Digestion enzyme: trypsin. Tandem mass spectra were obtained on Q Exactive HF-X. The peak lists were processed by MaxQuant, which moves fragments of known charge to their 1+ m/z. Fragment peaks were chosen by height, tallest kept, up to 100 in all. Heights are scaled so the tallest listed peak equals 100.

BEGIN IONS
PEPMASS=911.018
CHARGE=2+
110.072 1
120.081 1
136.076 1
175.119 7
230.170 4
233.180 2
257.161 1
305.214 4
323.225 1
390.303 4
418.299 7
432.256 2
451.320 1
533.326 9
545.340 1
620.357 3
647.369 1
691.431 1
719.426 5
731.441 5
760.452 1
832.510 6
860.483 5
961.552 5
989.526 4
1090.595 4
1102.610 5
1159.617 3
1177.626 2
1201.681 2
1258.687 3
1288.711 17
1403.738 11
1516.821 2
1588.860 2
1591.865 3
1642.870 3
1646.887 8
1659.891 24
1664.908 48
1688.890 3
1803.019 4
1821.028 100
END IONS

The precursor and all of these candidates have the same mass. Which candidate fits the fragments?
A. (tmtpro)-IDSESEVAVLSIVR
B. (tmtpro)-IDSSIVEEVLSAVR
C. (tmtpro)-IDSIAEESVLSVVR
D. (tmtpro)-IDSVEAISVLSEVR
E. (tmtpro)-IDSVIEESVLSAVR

E, i.e. (tmtpro)-IDSVIEESVLSAVR.

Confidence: 99%
Assignments: 175.119 -> y1 +R; 432.256 -> y4 +SAV; 545.340 -> y5 +L; 731.441 -> y7 +SV; 860.483 -> y8 +E; 989.526 -> y9 +E; 1102.610 -> y10 +I; 1201.681 -> y11 +V; 1288.711 -> y12 +S; 1403.738 -> y13 +D; 418.299 -> b1 +(tmtpro)-I; 533.326 -> b2 +D; 620.357 -> b3 +S; 719.426 -> b4 +V; 832.510 -> b5 +I; 961.552 -> b6 +E; 1090.595 -> b7 +E; 1177.626 -> b8 +S; 257.161 -> y2-NH3; 1159.617 -> b8-H2O; 1258.687 -> b9-H2O; 390.303 -> a1; 691.431 -> a4; 1821.028 -> precursor; 305.214 -> cleaved tag